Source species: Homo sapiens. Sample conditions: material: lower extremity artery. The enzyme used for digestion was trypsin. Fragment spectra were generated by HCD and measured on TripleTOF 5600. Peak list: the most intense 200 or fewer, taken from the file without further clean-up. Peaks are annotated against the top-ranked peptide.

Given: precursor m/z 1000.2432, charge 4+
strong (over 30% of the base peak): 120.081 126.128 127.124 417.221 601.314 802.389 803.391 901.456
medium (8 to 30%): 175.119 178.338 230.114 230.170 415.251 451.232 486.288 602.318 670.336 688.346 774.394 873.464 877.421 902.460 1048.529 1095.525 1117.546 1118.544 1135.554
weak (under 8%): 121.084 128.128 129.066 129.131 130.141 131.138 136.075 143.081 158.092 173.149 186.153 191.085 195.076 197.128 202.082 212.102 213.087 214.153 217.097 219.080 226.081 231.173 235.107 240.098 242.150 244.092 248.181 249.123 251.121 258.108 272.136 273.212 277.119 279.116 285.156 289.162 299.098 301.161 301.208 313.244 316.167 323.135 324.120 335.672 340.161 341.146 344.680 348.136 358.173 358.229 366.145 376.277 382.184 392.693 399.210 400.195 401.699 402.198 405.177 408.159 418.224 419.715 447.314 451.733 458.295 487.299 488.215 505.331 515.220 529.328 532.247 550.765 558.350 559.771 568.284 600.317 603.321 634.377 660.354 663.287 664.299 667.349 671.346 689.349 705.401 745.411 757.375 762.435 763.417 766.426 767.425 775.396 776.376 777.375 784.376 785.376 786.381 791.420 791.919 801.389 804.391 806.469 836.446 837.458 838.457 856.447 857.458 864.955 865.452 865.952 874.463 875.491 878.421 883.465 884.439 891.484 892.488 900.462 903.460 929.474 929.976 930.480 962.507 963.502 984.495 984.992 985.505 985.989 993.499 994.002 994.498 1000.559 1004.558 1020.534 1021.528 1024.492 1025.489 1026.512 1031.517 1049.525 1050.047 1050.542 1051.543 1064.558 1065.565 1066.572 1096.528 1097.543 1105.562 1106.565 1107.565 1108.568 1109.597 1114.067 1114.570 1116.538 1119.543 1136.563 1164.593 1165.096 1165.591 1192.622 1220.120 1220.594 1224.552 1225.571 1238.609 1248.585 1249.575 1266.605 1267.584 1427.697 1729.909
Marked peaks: 802.39 is b7+, 127.12 is reporter ion, 601.31 is b5+, 126.13 is reporter ion, 120.08 is immonium F, 803.39 is b7+ iso1, 901.46 is b8+, 417.22 is y3+, 230.17 is intact tag, 688.35 is b6+, 486.29 is b4+, 1117.55 is b10-H2O+, 902.46 is b8+ iso1, 873.46 is a8+, 774.39 is a7+, 670.34 is b6-H2O+, 175.12 is y1+, 1048.53 is b9+, 1118.54 is b10-H2O+ iso1, 602.32 is b5+ iso1, 230.11 is int QT, 1095.53 is y9+, 415.25 is b3+, 1135.55 is b10+, 877.42 is y7+, 277.12 is int FE, 212.10 is int QT-H2O, 301.21 is b1+, 663.29 is y5+, 129.13 is reporter ion, 128.13 is reporter ion, 1049.53 is b9+ iso1, 532.25 is y4+, 804.39 is b7+ iso2, 874.46 is a8+ iso1, 1136.56 is b10+ iso1, 130.14 is reporter ion, 418.22 is y3+ iso1, 251.12 is int MF-CO, 776.38 is y6+, 784.38 is b7-H2O+, 240.10 is int EQ-H2O, 340.16 is int QTQ-H2O, 249.12 is int FT, 131.14 is reporter ion, 1024.49 is y8+, 1096.53 is y9+ iso1, 689.35 is b6+ iso1, 865.45 is y12++ iso1, 121.08 is immonium F iso1, 458.30 is a4+, 1025.49 is y8+ iso1, 129.07 is int GA, 258.11 is int EQ, 1020.53 is a9+, 994.00 is y14++ iso1, 366.15 is int FSM, 400.20 is y3-NH3+, 202.08 is int SN, 993.50 is y14++, 272.14 is y2-NH3+, 1165.10 is y17++ iso1, 775.40 is a7+ iso1, 405.18 is int FEQ, 878.42 is y7+ iso1, 929.98 is y13++ iso1, 235.11 is int FS, 1266.61 is b11+, 244.09 is int DQ, 358.23 is b2+, 399.21 is y3-H2O+, 634.38 is int EFK(+229.16), 1165.59 is y17++ iso2, 1119.54 is b10-H2O+ iso2, 505.33 is int FK(+229.16), 903.46 is b8+ iso2, 1105.56 is y16-NH3++, 1248.59 is b11-H2O+, 763.42 is int EFK(+229.16)E, 219.08 is int SM, 158.09 is y1-NH3+, 348.14 is int FSM-H2O, 864.96 is y12++, 785.38 is b7-H2O+ iso1, 865.95 is y12++ iso2, 994.50 is y14++ iso2, 231.17 is intact tag iso1, 217.10 is int FS-H2O, 191.09 is int SM-CO, 279.12 is int MF, 777.38 is y6+ iso1, 242.15 is int QI, 289.16 is y2+, 1164.59 is y17++, 930.48 is y13++ iso2, 762.44 is int QEFK(+229.16), 929.47 is y13++, 273.21 is a1+, 791.42 is y11++, 1050.05 is y15++, 791.92 is y11++ iso1, 660.35 is a6+, 358.17 is int QTQ, 884.44 is b8-NH3+, 1108.57 is a10+ iso1, 786.38 is b7-H2O+ iso2, 984.50 is y14-H2O++, 408.16 is int MFE, 488.22 is int IMDQ, 214.15 is int QI-CO, 1114.57 is y16++ iso1, 984.99 is y14-H2O++ iso1, 1107.57 is a10+, 515.22 is y4-NH3+, 1238.61 is a11+, 1114.07 is y16++, 1220.12 is y18-NH3++, 603.32 is b5+ iso2
Sequence: (+229.16)-AGGAN(+0.98)SNVFSMFEQTQIQEFK(+229.16)EAFTIMDQNR (confident)
Modifications: a TMT 6/10/11-plex tag on the N-terminus, deamidation on N5 and a TMT 6/10/11-plex tag on K21
Calculated monoisotopic mass: 3996.9392 Da
Precursor error: +1.1 ppm
Share of listed intensity explained: 81%
Cleavages seen: 27 of 30
Taxon: Homo sapiens
Precursor neutral mass: 3996.944 Da
Order taken from the database: F12-Q14, K21-E22